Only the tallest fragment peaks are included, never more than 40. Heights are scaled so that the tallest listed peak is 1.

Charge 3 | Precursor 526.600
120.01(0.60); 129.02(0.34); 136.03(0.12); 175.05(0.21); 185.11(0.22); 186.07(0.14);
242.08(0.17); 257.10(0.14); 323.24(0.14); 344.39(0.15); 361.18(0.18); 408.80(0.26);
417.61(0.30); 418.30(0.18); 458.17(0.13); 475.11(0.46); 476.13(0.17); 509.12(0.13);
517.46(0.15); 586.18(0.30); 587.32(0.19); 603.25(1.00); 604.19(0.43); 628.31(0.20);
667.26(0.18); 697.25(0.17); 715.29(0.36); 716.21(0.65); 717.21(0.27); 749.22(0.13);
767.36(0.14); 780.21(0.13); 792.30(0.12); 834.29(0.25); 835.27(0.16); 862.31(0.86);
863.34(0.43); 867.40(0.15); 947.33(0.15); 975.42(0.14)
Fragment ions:
mz,ion
603.25,y4
862.31,b7
716.21,y5
120.01,Imm-F
475.11,y3
604.19,y4 13C
715.29,b6
586.18,y4-NH3
717.21,y5 13C
175.05,y1
628.31,b5
361.18,y2
476.13,y3 13C
697.25,b6-H2O
257.10,b4^2
975.42,b8
458.17,y3-NH3
Putative peptide: LNREDSFLQNWR
Reliability: very strong
Mods: none | Intensity explained: 59% | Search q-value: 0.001 | Precursor neutral mass: 1576.778 Da

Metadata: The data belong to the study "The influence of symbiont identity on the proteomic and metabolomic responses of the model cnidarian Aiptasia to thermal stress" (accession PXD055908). Organism(s): Exaiptasia diaphana. Sample details: material: host tissue fraction (symbionts removed). The peptides come from proteins digested with trypsin. The mass spectrometer used was Orbitrap Fusion Lumos, with HCD as the fragmentation method. Low-resolution MS/MS; allow 0.5 m/z on fragment masses.